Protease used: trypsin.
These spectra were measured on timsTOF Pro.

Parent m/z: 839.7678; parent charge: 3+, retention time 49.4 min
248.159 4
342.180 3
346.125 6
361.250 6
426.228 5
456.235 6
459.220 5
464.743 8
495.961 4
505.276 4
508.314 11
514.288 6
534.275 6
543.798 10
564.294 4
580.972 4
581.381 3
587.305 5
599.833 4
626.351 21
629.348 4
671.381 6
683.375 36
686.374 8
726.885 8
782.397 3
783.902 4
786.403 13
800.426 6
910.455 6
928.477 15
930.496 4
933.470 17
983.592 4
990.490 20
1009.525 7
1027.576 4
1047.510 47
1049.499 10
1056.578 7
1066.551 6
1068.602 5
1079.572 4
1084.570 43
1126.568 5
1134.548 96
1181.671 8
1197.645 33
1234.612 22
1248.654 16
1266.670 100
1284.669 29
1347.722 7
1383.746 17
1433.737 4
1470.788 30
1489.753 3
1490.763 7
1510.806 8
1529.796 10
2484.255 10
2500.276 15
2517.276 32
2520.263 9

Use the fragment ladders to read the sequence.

Since the precursor at m/z 839.7678 has charge 3+, its neutral mass is 2516.282 Da.

Beginning at water plus a proton (19.018), read the y ions from the C-terminus:
y2 248.159: +229.141 = maybe K + T; order not shown
y3 361.250: +113.091 = L/I
y4 508.314: +147.064 = F
y5 671.381: +163.067 = Y
y6 786.403: +115.022 = D
y7 933.470: +147.067 = F
y8 990.490: +57.020 = G
y9 1047.510: +57.020 = G
y10 1134.548: +87.038 = S
y? 1433.737: +299.189 = a stretch that the mass alone does not identify
y? 1490.763: +57.026 = G
Difference between MH+ and the last y ion: 1026.53 = a stretch that the mass alone does not identify

Take a proton (1.007) as the start and read the b series from the N-terminus:
b? 346.125: +345.118 = a stretch that the mass alone does not identify
b? 587.305: +241.180 = maybe K + L/I; order not shown
b? 686.374: +99.069 = V
b? 800.426: +114.052 = N
b? 928.477: +128.051 = Q
b? 1084.570: +156.093 = maybe R, or G + V; order not shown
b? 1197.645: +113.075 = L/I
b? 1284.669: +87.024 = S
b? 1383.746: +99.077 = V
b? 1470.788: +87.042 = S

From b 928.477, y 1490.763 and the neutral mass: 99.06 = V

Together the steps give (345.118 Da)(241.180 Da)VNQVGLSVSGGFDYFL(229.141 Da), with each open stretch written as its mass. L is written for L/I.

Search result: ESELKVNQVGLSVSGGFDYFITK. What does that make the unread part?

ESE weighs 345.117, for the gap of 345.118.
LK weighs 241.179, for the gap of 241.180.
TK weighs 229.143, for the gap of 229.141.
Calculated mass 2516.280 Da; observed 2516.282 Da.

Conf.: confident, 99%
Interpreted peaks: 248.159 y2, 361.250 y3, 508.314 y4, 671.381 y5, 786.403 y6, 933.470 y7, 990.490 y8, 1047.510 y9, 1134.548 y10, 1433.737 y13, 1490.763 y14, 346.125 b3, 587.305 b5, 686.374 b6, 800.426 b7, 928.477 b8, 464.743 b8²⁺, 1084.570 b10, 1197.645 b11, 1284.669 b12, 1383.746 b13, 1470.788 b14, 782.397 b7-H2O, 910.455 b8-H2O, 456.235 b8-NH3²⁺, 1009.525 b9-H2O, 505.276 b9-H2O²⁺, 1066.551 b10-H2O, 534.275 b10-NH3²⁺, 1266.670 b12-H2O, 683.375 b13-H2O²⁺, 726.885 b14-H2O²⁺, 783.902 b16-H2O²⁺, 1126.568 b21-H2O²⁺, 1056.578 a10, 342.180 internal VNQ